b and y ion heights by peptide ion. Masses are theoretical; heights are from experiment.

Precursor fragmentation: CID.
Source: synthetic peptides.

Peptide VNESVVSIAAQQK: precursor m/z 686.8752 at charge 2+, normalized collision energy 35
844.4887;100 = y8
745.4203;59 = y7
545.3042;36 = y5
529.2617;30 = b5
658.3882;25 = y6
628.3301;24 = b6
474.2671;20 = y4
828.4462;18 = b8
580.3195;17 = y11++
1030.5891;13 = y10
899.4833;11 = b9
943.5571;11 = y9
430.1932;9 = b4
970.5204;8 = b10
343.1612;7 = b3
1159.6317;7 = y11
637.3409;6 = y12++
715.3621;6 = b7
1098.5790;6 = b11
1226.6376;6 = b12
403.2299;5 = y3
214.1186;3 = b2
275.1714;3 = y2
472.2822;1 = y9++
373.2138;1 = y7++
1273.6747;1 = y12

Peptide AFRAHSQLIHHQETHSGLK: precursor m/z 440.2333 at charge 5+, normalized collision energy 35
346.1772;100 = y9+++
519.2674;93 = b13+++
581.3174;66 = b10++
321.6821;61 = y6++
404.2504;60 = y4
538.9498;46 = y14+++
583.3099;38 = b5
509.9391;29 = y13+++
429.5582;27 = y11+++
476.2532;26 = b12+++
292.1586;25 = b5++
456.2459;25 = b8++
391.8635;21 = y10+++
587.2916;20 = y10++
399.7039;19 = b7++
541.3093;15 = y5
646.6541;14 = b17+++
317.2183;11 = y3
1024.5687;9 = b9
386.2034;9 = y7++
450.2327;9 = y8++
147.1128;9 = y1
467.2529;9 = y12+++
335.6746;9 = b6++
649.8469;7 = b11++
552.9500;7 = b14+++
598.6363;6 = b15+++
700.3757;6 = y12++
375.2139;5 = b3
214.7905;4 = y6+++
195.1082;4 = b5+++
627.6470;4 = b16+++
643.8336;4 = y11++
219.1128;4 = b2
260.1969;3 = y2
608.3151;3 = y16+++
684.3488;3 = b18+++
271.1583;3 = y5++
304.4997;3 = b8+++
771.3995;2 = y7
300.4909;2 = y8+++
202.6288;1 = y4++
159.1128;1 = y3++
899.4581;1 = y8
642.3569;1 = y6
670.3420;1 = b6
709.3716;1 = y18+++
188.1106;1 = b3++
342.1944;1 = b9+++
911.4846;1 = b8
713.8762;1 = b12++
798.4006;1 = b7
660.3488;1 = y17+++
181.1079;1 = y5+++
778.3975;1 = b13++
224.1188;1 = b6+++
1161.6276;1 = b10
266.8050;1 = b7+++
446.2510;1 = b4
876.4504;1 = y15++
764.4050;1 = y13++
1036.5171;1 = y9

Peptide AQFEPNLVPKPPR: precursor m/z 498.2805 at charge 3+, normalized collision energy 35
573.8351;100 = y10++
200.1030;76 = b2
509.3138;63 = y9++
347.1714;25 = b3
347.2239;25 = y6++
476.2140;24 = b4
594.3722;18 = y5
687.3097;10 = b6
369.2245;8 = y3
659.8613;5 = b12++
297.6897;5 = y5++
175.1190;4 = y1
611.3350;4 = b11++
806.5247;3 = y7
573.2667;3 = b5
249.1634;3 = y4++
693.4406;2 = y6
899.4622;2 = b8
800.3937;2 = b7
185.1159;2 = y3++
272.1717;2 = y2
562.8086;1 = b10++
1017.6204;1 = y9
920.5676;1 = y8
1124.6099;1 = b10

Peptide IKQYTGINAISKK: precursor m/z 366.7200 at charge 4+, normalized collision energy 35
415.7584;100 = y8++
450.9295;76 = y12+++
466.2822;22 = y9++
495.2744;11 = b9++
317.6816;9 = b5++
459.7558;8 = b8++
330.7056;7 = y6++
387.2476;7 = y7++
402.7343;7 = b7++
475.3239;6 = y4
311.1906;5 = y9+++
439.9224;4 = b12+++
238.1656;3 = y4++
660.4039;3 = y6
147.1128;3 = y1
346.1923;3 = b6++
408.2312;3 = y11+++
277.5080;3 = y8+++
546.3610;2 = y5
533.3082;2 = b4
273.6841;2 = y5++
611.8431;2 = y11++
267.1577;2 = b4++
242.1863;1 = b2
275.2078;1 = y2
547.8138;1 = y10++
258.5008;1 = y7+++
691.3774;1 = b6
634.3559;1 = b5
362.2398;1 = y3
181.6235;1 = y3++
370.2449;1 = b3
804.4614;1 = b7
159.1128;1 = y4+++
595.3324;1 = b11++
659.3799;1 = b12++
220.8062;1 = y6+++
138.1075;1 = y2++
989.5414;1 = b9

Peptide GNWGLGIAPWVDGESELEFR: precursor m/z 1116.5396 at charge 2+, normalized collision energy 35
1463.6802;100 = y12
1534.7173;58 = y13
1081.4796;17 = y9
966.4527;14 = y8
1704.8228;12 = y15
769.3992;9 = b8
1180.5481;8 = y10
937.9678;7 = y17++
1031.0074;6 = y18++
780.3887;5 = y6
698.3621;4 = b7
1266.6266;4 = b12
1151.5996;4 = b11
1052.5312;4 = b10
564.3140;4 = y4
1647.8013;4 = y14
909.4312;4 = y7
909.4570;4 = y16++
1366.6273;3 = y11
528.2565;2 = b5
732.3437;2 = y12++
1452.6907;2 = b14
451.2299;2 = y3
1910.8920;1 = b18
693.3566;1 = y5
1668.7653;1 = b16
322.1874;1 = y2
767.8622;1 = y13++
1781.8494;1 = b17
1874.9283;1 = y17
1539.7227;1 = b15
1088.0289;1 = y19++
585.2780;1 = b6
1817.9069;1 = y16
852.9150;1 = y15++
1323.6481;1 = b13
415.1725;1 = b4
866.4519;1 = b9
358.1510;1 = b3
824.4043;1 = y14++

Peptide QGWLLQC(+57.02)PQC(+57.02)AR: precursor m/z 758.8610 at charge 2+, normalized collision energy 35
791.3287;100 = y6
919.3873;87 = y7
631.2980;74 = y5
1032.4713;45 = y8
726.3933;34 = b6
1145.5554;27 = y9
372.1666;17 = b3
666.3210;13 = y10++
886.4240;12 = b7
598.3348;12 = b5
573.2814;9 = y9++
406.1867;8 = y3
485.2507;7 = b4
694.8317;5 = y11++
1342.6031;5 = b11
516.7393;4 = y8++
1111.5353;3 = b9
1271.5659;3 = b10
246.1561;2 = y2
534.2453;2 = y4
1331.6348;1 = y10
460.1973;1 = y7++
983.4767;1 = b8
1388.6561;1 = y11
396.1680;1 = y6++

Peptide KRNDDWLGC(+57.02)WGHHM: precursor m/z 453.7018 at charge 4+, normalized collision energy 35
442.6682;100 = y7++
499.2102;50 = y8++
592.2498;43 = y9++
481.1976;36 = y4
573.2615;36 = b9++
315.1537;32 = b5++
433.5113;29 = y10+++
667.2769;28 = y5
561.9016;22 = y13+++
493.2462;21 = b8++
424.1761;18 = y3
649.7633;17 = y10++
408.1934;16 = b6++
414.1574;15 = y6++
763.3413;13 = b12++
257.6403;13 = b4++
287.1172;13 = y2
334.1421;11 = y5++
629.3002;10 = b5
150.0583;10 = y1
464.7354;9 = b7++
884.3290;8 = y7
395.1690;7 = y9+++
514.2732;6 = b4
399.2463;6 = b3
382.5101;6 = b9+++
463.5437;6 = b11+++
764.2983;6 = y12++
272.4647;5 = b6+++
295.4479;5 = y7+++
333.1425;5 = y8+++
241.1024;5 = y4++
223.0972;3 = y5+++
329.1665;3 = b8+++
509.8679;3 = y12+++
707.2768;3 = y11++
200.1268;2 = b3++
509.2299;2 = b12+++
666.3011;2 = b10++
827.3076;2 = y6
276.4407;2 = y6+++
285.2033;1 = b2
310.1594;1 = b7+++
815.3795;1 = b6
142.0636;1 = y3+++
997.4131;1 = y8
210.4382;1 = b5+++
172.0959;1 = b4+++
144.0623;1 = y2++
928.4636;1 = b7
143.1053;1 = b2++
985.4850;1 = b8
161.0707;1 = y4+++
842.3488;1 = y13++
1145.5156;1 = b9

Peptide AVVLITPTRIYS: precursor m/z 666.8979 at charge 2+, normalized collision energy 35
837.4465;100 = y7
614.3766;91 = b11++
736.3988;80 = y6
1064.6826;70 = b10
597.3970;47 = b6
496.3493;46 = b5
950.5306;31 = y8
383.2653;31 = b4
532.8450;27 = b10++
951.5986;24 = b9
476.3029;18 = b9++
269.1132;13 = y2
270.1812;13 = b3
1063.6146;13 = y9
581.8452;12 = y10++
639.3461;11 = y5
631.3793;3 = y11++
538.2984;3 = y4
1162.6830;3 = y10
382.1973;3 = y3
532.3110;2 = y9++
795.4974;2 = b8
1227.7460;1 = b11
419.2269;1 = y7++
694.4498;1 = b7
475.7689;1 = y8++
368.7030;1 = y6++

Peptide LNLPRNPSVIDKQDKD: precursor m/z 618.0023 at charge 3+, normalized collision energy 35
756.3943;100 = y13++
812.9363;48 = y14++
861.4312;38 = y7
795.9335;31 = b14++
748.3472;26 = y6
869.9578;19 = y15++
991.5684;15 = b9
228.1343;15 = b2
438.2711;15 = b4
317.1638;14 = y5++
738.4201;14 = b13++
859.9810;12 = b15++
431.2193;11 = y7++
633.3203;11 = y5
708.4152;10 = b6
594.3722;10 = b5
960.4996;10 = y8
496.2878;8 = b9++
341.2183;8 = b3
892.4999;7 = b8
446.7536;7 = b8++
1219.6793;6 = b11
262.1397;5 = y2
505.2253;4 = y4
377.1667;4 = y3
805.4679;3 = b7
674.3908;3 = b12++
403.2376;3 = b7++
707.8679;3 = y12++
189.0870;3 = y3++
374.6772;2 = y6++
1104.6523;2 = b10
1047.5317;1 = y9
1258.6273;1 = y11
253.1163;1 = y4++
1144.5845;1 = y10
1347.7743;1 = b12

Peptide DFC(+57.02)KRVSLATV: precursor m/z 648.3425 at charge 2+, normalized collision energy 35
590.8290;100 = y10++
589.8030;48 = b10++
539.2791;32 = b9++
1077.5510;26 = b9
517.2948;23 = y9++
745.4567;21 = y7
1006.5139;19 = b8
806.3978;18 = b6
503.7606;16 = b8++
873.5516;16 = y8
490.2871;15 = y5
423.1333;12 = b3
707.3293;11 = b5
893.4298;11 = b7
1033.5823;8 = y9
219.1339;8 = y2
263.1026;7 = b2
373.2320;4 = y7++
437.2794;4 = y8++
403.2551;3 = y4
403.7025;3 = b6++
447.2185;3 = b7++
290.1711;2 = y3
551.2283;1 = b4
1178.5986;1 = b10
354.1683;1 = b5++
1180.6506;1 = y10